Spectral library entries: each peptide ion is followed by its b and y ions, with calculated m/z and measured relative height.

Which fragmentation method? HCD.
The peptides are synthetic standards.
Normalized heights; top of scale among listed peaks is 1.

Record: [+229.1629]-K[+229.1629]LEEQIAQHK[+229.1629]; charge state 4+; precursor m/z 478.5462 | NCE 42
<peaks>
[257.171, 0.220] = y2++
[294.218, 0.060] = b1++
[350.760, 0.090] = b2++
[376.276, 0.940] = y1
[415.281, 0.240] = b3++
[479.802, 0.590] = b4++
[513.335, 0.390] = y2
[543.832, 1.000] = b5++
[600.374, 0.200] = b6++
[635.892, 0.080] = b7++
[641.393, 0.050] = y3
[712.430, 0.030] = y4
[958.597, 0.050] = b4
[1086.656, 0.040] = b5
</peaks>

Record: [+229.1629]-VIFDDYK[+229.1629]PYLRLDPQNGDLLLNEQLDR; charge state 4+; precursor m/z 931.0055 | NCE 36
<peaks>
[175.119, 0.188] = y1
[290.146, 0.012] = y2
[329.239, 0.118] = b1
[403.230, 0.012] = y3
[442.323, 0.059] = b2
[531.289, 0.059] = y4
[589.391, 0.024] = b3
[623.694, 0.024] = b11+++
[660.331, 0.024] = y5
[661.389, 0.012] = b12+++
[670.387, 0.177] = b7++
[699.731, 1.000] = b13+++
[704.418, 0.129] = b4
[774.374, 0.082] = y6
[774.768, 0.012] = b15+++
[800.445, 0.024] = b9++
[812.782, 0.012] = b16+++
[819.445, 0.259] = b5
[856.987, 0.024] = b10++
[870.132, 0.153] = b18+++
[887.458, 0.106] = y7
[907.827, 0.071] = b19+++
[935.037, 0.035] = b11++
[945.521, 0.047] = b20+++
[968.192, 0.153] = y22+++
[982.508, 0.012] = b6
[1000.542, 0.071] = y8
[1006.535, 0.047] = y23+++
[1021.230, 0.012] = b22+++
[1049.093, 0.071] = b13++
[1064.245, 0.012] = b23+++
[1113.626, 0.118] = y9
[1131.594, 0.024] = y26+++
[1182.968, 0.035] = b26+++
[1191.624, 0.059] = y20++
[1228.653, 0.024] = y10
[1285.675, 0.024] = y11
[1304.694, 0.024] = b18++
[1399.718, 0.024] = y12
[1624.829, 0.282] = y14
</peaks>

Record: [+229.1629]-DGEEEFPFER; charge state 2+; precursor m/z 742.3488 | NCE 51
<peaks>
[175.119, 0.810] = y1
[304.162, 0.080] = y2
[345.197, 0.470] = b1
[402.219, 0.280] = b2
[451.230, 0.030] = y3
[531.261, 1.000] = b3
[548.283, 0.110] = y4
[660.304, 0.730] = b4
[695.351, 0.050] = y5
[789.346, 0.320] = b5
[936.415, 0.010] = b6
</peaks>

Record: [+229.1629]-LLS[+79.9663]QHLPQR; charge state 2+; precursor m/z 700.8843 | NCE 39
<peaks>
[175.119, 0.810] = y1
[303.178, 0.070] = y2
[343.254, 1.000] = b1
[400.230, 1.000] = y3
[456.338, 0.320] = b2
[513.314, 0.310] = y4
[650.373, 0.190] = y5
[778.432, 0.160] = y6
</peaks>

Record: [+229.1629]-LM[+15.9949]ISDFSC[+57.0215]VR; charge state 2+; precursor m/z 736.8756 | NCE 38
<peaks>
[175.119, 0.520] = y1
[274.187, 0.080] = y2
[343.254, 0.600] = b1
[434.218, 0.060] = y3
[490.290, 0.120] = b2
[521.250, 0.070] = y4
[603.374, 0.040] = b3
[668.318, 1.000] = y5
[690.406, 0.050] = b4
[783.345, 0.090] = y6
[805.433, 0.160] = b5
[870.377, 0.160] = y7
[952.501, 0.030] = b6
[983.461, 0.140] = y8
[1039.533, 0.040] = b7
[1130.497, 0.030] = y9
[1199.564, 0.020] = b8
</peaks>

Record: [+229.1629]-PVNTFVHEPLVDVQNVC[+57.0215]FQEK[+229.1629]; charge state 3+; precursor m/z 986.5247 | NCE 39
<peaks>
[376.276, 0.390] = y1
[426.291, 0.060] = b2
[505.318, 0.270] = y2
[512.792, 0.370] = b7++
[540.334, 0.130] = b3
[577.314, 0.530] = b8++
[625.840, 0.410] = b9++
[633.377, 0.270] = y3
[641.382, 0.290] = b4
[682.382, 0.160] = b10++
[731.916, 0.080] = b11++
[780.445, 0.290] = y4
[788.450, 0.700] = b5
[789.430, 0.520] = b12++
[887.519, 1.000] = b6
[902.977, 0.040] = y13++
[940.476, 0.330] = y5
[1024.578, 0.260] = b7
[1039.544, 0.110] = y6
[1153.587, 0.380] = y7
[1281.646, 0.090] = y8
[1380.714, 0.040] = y9
</peaks>

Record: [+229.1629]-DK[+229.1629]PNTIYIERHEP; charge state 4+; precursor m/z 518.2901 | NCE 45
<peaks>
[116.071, 0.620] = y1
[345.197, 0.250] = b1
[351.731, 0.730] = b2++
[382.172, 0.030] = y3
[400.258, 0.060] = b3++
[457.279, 1.000] = b4++
[507.803, 0.740] = b5++
[538.273, 0.070] = y4
[563.663, 0.050] = b10+++
[564.345, 0.270] = b6++
[645.877, 0.150] = b7++
[667.316, 0.120] = y5
[702.419, 0.030] = b8++
[766.940, 0.030] = b9++
[780.400, 0.170] = y6
[913.520, 0.020] = b11++
[943.463, 0.210] = y7
[1014.598, 0.030] = b5
[1056.547, 0.020] = y8
</peaks>

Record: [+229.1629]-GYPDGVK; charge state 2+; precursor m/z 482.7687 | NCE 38
<peaks>
[147.113, 0.620] = y1
[246.181, 0.060] = y2
[287.192, 0.110] = b1
[303.203, 0.370] = y3
[450.255, 0.760] = b2
[515.282, 0.070] = y5
[662.335, 0.610] = b4
[719.356, 1.000] = b5
[818.425, 0.130] = b6
</peaks>

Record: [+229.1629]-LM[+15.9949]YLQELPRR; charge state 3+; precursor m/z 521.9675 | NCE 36
<peaks>
[175.119, 0.780] = y1
[214.640, 0.219] = y3++
[271.182, 1.000] = y4++
[335.703, 0.073] = y5++
[343.254, 0.244] = b1
[399.733, 0.122] = y6++
[428.273, 0.561] = y3
[456.275, 0.098] = y7++
[490.290, 0.439] = b2
[537.806, 0.146] = y8++
[541.357, 0.195] = y4
[611.324, 0.024] = y9++
[653.353, 0.829] = b3
[670.399, 0.171] = y5
[695.392, 0.049] = b9++
[766.437, 0.219] = b4
[798.458, 0.171] = y6
[894.496, 0.146] = b5
[911.542, 0.049] = y7
[1023.538, 0.098] = b6
</peaks>

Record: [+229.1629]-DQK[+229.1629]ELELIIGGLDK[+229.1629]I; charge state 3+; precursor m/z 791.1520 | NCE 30
<peaks>
[345.197, 0.050] = b1
[472.803, 0.020] = y7++
[480.282, 0.080] = b4++
[489.360, 0.170] = y2
[536.824, 0.090] = b5++
[601.345, 0.360] = b6++
[604.387, 0.090] = y3
[657.887, 0.730] = b7++
[714.429, 1.000] = b8++
[717.471, 0.040] = y4
[770.971, 0.680] = b9++
[771.471, 0.400] = y12++
[774.492, 0.180] = y5
[799.482, 0.240] = b10++
[827.993, 0.140] = b11++
[830.514, 0.030] = b3
[831.514, 0.530] = y6
[884.535, 0.070] = b12++
[942.048, 0.140] = b13++
[944.598, 0.300] = y7
[1014.129, 0.040] = y14++
[1057.682, 0.100] = y8
[1170.766, 0.040] = y9
[1314.767, 0.030] = b7
[1427.851, 0.030] = b8
</peaks>

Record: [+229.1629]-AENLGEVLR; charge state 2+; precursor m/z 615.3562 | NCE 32
<peaks>
[175.119, 0.920] = y1
[288.203, 0.070] = y2
[301.207, 0.210] = b1
[387.271, 0.390] = y3
[430.250, 0.250] = b2
[516.314, 0.040] = y4
[544.293, 0.230] = b3
[573.336, 0.110] = y5
[657.377, 0.240] = b4
[686.420, 0.100] = y6
[714.398, 0.240] = b5
[800.462, 0.240] = y7
[843.441, 1.000] = b6
[929.505, 0.200] = y8
[942.509, 0.560] = b7
[1055.593, 0.320] = b8
</peaks>

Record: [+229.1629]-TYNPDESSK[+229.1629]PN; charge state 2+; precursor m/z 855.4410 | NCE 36
<peaks>
[230.114, 0.160] = y2
[331.218, 0.580] = b1
[494.281, 0.360] = b2
[587.371, 0.150] = y3
[608.324, 1.000] = b3
[674.403, 0.200] = y4
[740.888, 0.920] = b9++
[761.435, 0.270] = y5
[820.404, 0.610] = b5
[890.478, 0.180] = y6
[949.446, 0.200] = b6
[1005.505, 0.160] = y7
[1036.479, 0.140] = b7
[1102.558, 0.450] = y8
[1216.601, 0.140] = y9
</peaks>

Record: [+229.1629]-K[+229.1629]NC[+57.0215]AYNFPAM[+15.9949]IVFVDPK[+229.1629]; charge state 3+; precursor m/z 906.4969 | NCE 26
<peaks>
[376.276, 0.040] = y1
[466.773, 0.020] = b4++
[473.328, 1.000] = y2
[548.305, 0.030] = b5++
[588.355, 0.200] = y3
[605.326, 0.150] = b6++
[678.860, 0.430] = b7++
[681.389, 0.120] = y10++
[687.424, 0.140] = y4
[727.387, 0.040] = b8++
[754.923, 0.040] = y11++
[762.905, 0.120] = b9++
[834.492, 0.280] = y5
[836.423, 0.280] = b10++
[892.965, 0.340] = b11++
[893.476, 0.330] = y13++
[928.995, 0.020] = y14++
[932.539, 0.020] = b4
[933.561, 0.190] = y6
[942.499, 0.330] = b12++
[1016.033, 0.140] = b13++
[1046.645, 0.040] = y7
[1065.568, 0.060] = b14++
[1095.602, 0.020] = b5
[1123.081, 0.210] = b15++
[1209.645, 0.050] = b6
[1356.714, 0.080] = b7
[1361.770, 0.050] = y10
</peaks>

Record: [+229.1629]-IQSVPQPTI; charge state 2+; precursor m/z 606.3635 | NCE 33
<peaks>
[132.102, 0.010] = y1
[233.150, 0.150] = y2
[330.202, 0.720] = y3
[343.254, 0.060] = b1
[471.313, 0.070] = b2
[555.314, 0.080] = y5
[558.345, 0.260] = b3
[657.413, 1.000] = b4
[754.466, 0.040] = b5
[882.525, 0.770] = b6
</peaks>